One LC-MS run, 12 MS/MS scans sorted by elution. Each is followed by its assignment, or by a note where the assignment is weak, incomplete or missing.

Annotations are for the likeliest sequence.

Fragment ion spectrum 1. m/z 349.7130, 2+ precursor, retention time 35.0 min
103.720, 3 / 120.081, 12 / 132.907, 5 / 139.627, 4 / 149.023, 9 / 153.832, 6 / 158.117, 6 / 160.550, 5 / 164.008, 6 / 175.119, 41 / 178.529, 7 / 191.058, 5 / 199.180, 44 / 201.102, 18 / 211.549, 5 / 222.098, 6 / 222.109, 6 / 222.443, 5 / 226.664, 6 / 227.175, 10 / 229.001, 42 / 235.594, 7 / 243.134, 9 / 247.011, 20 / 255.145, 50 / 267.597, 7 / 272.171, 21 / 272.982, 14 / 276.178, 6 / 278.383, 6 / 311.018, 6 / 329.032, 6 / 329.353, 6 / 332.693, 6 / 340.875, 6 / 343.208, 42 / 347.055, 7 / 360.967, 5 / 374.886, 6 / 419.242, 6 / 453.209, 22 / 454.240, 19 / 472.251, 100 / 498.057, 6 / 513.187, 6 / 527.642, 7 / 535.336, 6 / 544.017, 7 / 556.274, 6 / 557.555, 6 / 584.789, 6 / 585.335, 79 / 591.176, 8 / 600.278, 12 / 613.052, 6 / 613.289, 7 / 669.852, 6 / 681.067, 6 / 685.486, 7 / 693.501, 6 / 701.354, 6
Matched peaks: no assignments
Match: no confident match

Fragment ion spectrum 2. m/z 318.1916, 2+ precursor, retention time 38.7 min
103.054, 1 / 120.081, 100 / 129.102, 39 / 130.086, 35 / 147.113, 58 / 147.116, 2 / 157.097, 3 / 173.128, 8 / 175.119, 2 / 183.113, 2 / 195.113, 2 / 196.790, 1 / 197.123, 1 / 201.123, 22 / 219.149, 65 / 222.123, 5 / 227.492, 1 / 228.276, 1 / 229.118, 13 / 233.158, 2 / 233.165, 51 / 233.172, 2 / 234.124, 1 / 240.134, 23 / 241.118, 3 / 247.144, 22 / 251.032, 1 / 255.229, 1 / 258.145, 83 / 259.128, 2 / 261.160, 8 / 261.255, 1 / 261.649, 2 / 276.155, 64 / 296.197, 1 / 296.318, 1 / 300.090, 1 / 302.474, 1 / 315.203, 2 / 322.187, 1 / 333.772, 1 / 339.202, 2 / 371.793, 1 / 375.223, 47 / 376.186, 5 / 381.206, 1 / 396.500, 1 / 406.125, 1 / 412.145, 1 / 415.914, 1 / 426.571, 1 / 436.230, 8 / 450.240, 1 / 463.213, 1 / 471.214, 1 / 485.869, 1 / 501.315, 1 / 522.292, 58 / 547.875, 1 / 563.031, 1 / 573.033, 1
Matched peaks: no assignments
Match: not identified

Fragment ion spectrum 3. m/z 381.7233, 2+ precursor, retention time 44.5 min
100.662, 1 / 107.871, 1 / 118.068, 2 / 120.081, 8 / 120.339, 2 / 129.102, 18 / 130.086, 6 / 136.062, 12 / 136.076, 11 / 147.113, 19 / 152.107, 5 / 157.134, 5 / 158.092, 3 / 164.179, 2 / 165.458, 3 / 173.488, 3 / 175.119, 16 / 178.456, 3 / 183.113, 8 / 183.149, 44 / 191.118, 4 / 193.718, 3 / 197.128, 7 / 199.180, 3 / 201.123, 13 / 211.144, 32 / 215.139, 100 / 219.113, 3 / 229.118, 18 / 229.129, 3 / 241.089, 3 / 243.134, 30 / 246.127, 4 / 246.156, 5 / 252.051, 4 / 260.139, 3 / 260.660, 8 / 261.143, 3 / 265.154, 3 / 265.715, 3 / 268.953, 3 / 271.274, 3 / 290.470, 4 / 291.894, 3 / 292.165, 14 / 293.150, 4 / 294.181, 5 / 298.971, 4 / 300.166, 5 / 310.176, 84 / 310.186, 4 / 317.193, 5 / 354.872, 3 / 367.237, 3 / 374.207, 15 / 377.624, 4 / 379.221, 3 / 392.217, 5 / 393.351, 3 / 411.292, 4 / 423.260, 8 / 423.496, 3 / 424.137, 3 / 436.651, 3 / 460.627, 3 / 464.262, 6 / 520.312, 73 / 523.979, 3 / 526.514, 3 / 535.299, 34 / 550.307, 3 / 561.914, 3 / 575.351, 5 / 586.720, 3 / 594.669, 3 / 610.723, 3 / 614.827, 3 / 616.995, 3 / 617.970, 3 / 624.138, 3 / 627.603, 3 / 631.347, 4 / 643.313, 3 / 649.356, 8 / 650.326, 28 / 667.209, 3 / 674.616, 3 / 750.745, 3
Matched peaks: no assignments
Match: unassigned

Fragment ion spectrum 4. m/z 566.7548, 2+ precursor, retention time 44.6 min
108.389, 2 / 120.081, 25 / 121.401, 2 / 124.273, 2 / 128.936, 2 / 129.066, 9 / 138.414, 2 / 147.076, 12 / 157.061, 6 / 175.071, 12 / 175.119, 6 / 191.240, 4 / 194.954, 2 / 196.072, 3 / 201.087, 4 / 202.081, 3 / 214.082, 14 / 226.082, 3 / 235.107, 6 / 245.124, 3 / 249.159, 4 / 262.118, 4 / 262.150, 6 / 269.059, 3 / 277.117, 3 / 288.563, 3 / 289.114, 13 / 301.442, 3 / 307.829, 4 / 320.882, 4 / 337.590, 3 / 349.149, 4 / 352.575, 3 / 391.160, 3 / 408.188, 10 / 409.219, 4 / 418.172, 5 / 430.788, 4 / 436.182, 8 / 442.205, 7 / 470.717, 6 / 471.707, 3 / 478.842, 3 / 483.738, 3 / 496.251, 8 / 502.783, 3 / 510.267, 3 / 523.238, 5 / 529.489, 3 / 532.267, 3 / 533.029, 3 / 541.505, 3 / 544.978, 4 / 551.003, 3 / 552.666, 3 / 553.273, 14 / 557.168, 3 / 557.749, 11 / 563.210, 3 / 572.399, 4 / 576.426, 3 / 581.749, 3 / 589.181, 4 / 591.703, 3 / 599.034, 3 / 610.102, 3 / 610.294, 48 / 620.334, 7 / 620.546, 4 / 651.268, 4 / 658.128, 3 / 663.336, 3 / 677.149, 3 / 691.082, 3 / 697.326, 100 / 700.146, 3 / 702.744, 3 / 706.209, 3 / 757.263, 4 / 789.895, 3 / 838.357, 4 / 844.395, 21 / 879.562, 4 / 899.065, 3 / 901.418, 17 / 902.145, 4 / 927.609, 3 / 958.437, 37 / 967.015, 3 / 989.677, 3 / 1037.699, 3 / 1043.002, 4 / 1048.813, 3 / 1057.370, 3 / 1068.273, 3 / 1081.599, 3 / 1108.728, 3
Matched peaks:
imm(F): 120.08
a2: 147.08
b2-18: 157.06
b2: 175.07
y1: 175.12
y2-17: 245.12
y2: 262.15
y3: 409.22
y7-18(2+): 470.72
y8(2+): 523.24
prec-18(2+): 557.75
y7: 958.44
Match: SSWFSEFSR
ID confidence: 50%
Alternative assignments: none close

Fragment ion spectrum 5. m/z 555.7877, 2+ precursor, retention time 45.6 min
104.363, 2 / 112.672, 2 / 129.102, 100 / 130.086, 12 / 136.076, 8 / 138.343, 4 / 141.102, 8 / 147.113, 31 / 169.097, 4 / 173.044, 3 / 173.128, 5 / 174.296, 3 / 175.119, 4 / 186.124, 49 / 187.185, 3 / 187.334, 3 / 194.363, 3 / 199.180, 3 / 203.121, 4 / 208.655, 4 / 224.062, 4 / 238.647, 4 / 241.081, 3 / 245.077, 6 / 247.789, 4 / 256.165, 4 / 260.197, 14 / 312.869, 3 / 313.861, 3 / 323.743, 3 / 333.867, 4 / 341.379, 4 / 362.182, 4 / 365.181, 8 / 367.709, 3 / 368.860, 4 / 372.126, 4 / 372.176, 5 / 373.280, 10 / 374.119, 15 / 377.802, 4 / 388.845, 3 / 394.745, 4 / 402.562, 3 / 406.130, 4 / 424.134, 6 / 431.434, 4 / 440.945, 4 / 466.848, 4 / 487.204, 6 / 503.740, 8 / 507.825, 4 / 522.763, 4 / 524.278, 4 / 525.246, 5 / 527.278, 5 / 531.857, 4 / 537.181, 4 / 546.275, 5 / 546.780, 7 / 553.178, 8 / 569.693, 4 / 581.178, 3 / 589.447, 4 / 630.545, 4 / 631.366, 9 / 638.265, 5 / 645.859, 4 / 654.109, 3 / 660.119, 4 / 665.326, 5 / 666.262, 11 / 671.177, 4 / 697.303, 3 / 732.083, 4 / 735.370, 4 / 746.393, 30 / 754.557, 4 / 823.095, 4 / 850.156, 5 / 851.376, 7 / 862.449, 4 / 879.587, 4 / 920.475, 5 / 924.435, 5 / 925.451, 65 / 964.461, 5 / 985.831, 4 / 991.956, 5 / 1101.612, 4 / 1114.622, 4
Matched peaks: no assignments
Match: not identified

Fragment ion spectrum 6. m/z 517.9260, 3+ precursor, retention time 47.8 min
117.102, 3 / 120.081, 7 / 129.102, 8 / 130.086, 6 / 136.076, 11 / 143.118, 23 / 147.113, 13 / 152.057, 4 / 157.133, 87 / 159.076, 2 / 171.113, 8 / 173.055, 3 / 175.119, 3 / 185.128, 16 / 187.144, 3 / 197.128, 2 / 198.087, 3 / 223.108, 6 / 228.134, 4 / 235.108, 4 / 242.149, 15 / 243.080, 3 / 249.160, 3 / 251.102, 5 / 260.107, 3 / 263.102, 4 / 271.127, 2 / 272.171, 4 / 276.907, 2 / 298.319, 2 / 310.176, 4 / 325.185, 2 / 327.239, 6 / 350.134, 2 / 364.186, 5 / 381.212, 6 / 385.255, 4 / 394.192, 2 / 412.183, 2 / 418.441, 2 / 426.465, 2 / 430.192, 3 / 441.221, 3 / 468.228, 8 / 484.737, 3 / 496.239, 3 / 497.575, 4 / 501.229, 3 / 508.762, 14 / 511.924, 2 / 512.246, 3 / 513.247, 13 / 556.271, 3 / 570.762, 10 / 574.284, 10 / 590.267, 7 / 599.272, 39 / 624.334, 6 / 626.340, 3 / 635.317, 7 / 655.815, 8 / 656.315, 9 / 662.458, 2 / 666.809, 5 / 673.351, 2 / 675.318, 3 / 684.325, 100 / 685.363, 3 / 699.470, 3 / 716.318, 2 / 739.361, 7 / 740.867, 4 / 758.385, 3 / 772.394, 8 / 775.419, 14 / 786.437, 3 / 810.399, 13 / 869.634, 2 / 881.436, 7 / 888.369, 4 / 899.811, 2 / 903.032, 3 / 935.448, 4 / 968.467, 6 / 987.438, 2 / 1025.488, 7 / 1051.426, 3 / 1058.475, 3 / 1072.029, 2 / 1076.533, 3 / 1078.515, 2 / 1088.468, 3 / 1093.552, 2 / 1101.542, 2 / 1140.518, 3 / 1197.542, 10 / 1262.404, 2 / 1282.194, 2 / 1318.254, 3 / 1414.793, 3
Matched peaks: no assignments
Match: unidentified

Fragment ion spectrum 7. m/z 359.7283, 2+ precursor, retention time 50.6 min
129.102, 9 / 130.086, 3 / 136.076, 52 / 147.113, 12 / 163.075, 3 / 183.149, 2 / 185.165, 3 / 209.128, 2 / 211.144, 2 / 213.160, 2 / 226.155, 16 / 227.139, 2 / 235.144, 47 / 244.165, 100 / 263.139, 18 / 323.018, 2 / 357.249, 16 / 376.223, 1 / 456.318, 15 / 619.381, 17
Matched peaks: no assignments
Match: not identified

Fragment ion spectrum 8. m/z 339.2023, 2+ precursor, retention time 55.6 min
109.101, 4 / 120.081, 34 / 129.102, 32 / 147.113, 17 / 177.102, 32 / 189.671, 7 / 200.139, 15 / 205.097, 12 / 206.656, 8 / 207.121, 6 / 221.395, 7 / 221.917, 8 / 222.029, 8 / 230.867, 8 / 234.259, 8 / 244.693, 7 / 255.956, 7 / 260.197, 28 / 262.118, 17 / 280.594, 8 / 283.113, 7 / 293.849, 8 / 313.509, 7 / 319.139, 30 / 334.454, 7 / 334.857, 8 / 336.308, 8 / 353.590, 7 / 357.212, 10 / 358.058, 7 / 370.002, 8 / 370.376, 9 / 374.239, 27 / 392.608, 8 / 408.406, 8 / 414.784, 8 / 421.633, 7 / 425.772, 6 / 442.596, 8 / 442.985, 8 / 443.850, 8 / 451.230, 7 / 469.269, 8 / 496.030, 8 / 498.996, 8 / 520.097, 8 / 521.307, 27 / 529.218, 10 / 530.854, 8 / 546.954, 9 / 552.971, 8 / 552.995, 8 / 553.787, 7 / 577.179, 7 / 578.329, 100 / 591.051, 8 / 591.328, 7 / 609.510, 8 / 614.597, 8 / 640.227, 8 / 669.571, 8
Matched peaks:
imm(F): 120.08
y1-18: 129.10
y1: 147.11
a2: 177.10
b2: 205.10
b3: 262.12
b4: 319.14
Match: GFGGLVK
ID confidence: 35%
Alternative assignments: none close

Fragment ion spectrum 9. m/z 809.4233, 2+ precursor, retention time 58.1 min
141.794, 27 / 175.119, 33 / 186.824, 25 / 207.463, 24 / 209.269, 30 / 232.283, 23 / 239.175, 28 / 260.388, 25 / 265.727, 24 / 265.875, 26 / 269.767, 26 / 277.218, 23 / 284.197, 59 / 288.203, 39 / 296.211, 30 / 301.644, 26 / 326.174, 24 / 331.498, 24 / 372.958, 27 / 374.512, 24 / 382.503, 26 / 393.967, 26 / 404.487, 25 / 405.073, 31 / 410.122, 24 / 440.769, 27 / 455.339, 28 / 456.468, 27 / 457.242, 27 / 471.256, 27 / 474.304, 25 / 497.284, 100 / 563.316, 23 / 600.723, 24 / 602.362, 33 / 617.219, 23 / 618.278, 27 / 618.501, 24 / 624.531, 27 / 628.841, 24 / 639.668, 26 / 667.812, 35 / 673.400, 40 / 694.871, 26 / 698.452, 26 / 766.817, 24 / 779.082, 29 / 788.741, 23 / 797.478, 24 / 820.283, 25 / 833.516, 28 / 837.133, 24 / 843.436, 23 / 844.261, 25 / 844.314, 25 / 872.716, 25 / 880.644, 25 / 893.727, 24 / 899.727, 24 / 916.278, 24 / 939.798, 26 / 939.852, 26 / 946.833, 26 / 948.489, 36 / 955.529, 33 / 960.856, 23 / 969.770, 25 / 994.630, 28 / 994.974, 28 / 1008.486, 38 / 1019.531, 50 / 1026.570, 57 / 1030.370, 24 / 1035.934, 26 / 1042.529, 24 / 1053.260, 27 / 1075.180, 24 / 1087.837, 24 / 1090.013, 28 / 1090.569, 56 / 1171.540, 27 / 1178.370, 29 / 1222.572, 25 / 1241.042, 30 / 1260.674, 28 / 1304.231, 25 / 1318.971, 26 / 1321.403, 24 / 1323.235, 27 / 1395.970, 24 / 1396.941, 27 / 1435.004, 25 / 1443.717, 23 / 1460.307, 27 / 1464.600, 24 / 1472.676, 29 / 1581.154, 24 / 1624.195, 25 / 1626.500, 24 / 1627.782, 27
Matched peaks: no assignments
Match: unknown

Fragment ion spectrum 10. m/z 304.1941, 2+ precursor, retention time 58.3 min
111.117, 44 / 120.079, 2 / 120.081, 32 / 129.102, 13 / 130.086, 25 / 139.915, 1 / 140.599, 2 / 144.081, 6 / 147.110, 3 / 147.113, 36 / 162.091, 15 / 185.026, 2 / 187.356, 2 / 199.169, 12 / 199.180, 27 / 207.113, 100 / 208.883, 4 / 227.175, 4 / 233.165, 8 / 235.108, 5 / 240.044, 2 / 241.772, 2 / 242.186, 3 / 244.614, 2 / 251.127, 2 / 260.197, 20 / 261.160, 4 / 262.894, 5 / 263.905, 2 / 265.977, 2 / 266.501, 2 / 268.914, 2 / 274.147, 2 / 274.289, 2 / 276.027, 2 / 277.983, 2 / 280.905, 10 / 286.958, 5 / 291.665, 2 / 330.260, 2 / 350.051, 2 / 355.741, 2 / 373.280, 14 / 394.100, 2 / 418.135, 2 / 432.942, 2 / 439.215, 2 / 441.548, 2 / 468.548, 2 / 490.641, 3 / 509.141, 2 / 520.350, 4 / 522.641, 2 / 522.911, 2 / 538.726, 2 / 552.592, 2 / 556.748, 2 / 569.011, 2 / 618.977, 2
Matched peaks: no assignments
Match: unknown

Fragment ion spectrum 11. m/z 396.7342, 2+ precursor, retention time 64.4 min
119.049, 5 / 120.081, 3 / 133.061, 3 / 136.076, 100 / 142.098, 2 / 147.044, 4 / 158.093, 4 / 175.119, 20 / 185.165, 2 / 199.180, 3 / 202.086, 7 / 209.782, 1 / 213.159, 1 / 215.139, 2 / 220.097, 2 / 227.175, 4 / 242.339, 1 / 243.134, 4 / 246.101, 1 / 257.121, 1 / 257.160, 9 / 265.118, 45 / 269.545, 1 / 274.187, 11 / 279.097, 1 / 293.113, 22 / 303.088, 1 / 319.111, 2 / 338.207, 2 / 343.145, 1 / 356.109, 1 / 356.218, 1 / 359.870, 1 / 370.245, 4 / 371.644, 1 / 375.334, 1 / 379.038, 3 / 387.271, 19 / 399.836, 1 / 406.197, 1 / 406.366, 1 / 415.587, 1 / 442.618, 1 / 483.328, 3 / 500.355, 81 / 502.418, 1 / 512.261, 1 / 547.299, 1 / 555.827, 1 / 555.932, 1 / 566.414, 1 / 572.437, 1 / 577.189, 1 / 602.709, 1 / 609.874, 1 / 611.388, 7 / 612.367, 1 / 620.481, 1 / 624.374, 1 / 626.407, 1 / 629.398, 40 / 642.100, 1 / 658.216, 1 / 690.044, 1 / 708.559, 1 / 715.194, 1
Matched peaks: no assignments
Match: not identified

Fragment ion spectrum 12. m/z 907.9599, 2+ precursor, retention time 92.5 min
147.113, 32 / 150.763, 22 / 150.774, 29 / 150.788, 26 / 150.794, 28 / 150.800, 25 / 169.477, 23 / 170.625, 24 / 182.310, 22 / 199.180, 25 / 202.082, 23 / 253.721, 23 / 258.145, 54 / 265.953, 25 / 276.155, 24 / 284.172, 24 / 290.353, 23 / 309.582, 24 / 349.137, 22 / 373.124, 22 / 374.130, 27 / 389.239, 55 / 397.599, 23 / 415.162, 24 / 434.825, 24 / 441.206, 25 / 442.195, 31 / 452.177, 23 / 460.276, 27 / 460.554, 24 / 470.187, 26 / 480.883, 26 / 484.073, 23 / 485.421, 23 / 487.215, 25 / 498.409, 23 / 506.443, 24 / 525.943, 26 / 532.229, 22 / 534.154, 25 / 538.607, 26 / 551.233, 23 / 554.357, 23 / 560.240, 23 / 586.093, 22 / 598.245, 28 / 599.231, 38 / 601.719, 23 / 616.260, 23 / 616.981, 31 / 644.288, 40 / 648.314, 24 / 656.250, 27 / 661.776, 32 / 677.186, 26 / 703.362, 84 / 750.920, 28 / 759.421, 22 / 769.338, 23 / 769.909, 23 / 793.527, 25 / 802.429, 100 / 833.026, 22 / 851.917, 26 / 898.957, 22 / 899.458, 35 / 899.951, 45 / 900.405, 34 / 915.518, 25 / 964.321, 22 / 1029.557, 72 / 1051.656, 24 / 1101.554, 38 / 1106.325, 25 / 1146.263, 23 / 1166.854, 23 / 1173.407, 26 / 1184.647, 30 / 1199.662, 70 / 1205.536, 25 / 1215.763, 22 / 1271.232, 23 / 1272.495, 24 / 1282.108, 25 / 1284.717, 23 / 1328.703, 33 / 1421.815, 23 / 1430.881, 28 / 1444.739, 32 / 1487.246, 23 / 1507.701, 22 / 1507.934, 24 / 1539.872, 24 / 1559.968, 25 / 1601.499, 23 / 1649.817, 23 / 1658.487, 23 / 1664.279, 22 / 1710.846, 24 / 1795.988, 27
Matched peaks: no assignments
Match: unassigned

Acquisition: The sample derives from Chlamydomonas reinhardtii. Soluble secretome of mating Chlamydomonas reinhardtii gametes (plus and minus mixed) was analysed to find proteases and cleaved extracellular matrix proteins such as pherophorins. Proteins were fractionated by SDS-PAGE gel slices and identified by LC-MS/MS. Runs are replicate secretome preparations without a comparison between conditions. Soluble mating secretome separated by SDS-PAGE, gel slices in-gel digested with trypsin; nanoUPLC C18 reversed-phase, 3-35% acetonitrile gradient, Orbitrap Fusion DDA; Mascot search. The sample: material: soluble secretome of mating gametes; extract: SDS-PAGE gel slice, tryptic digest. The enzyme used for digestion was trypsin. Source instrument: Orbitrap Fusion.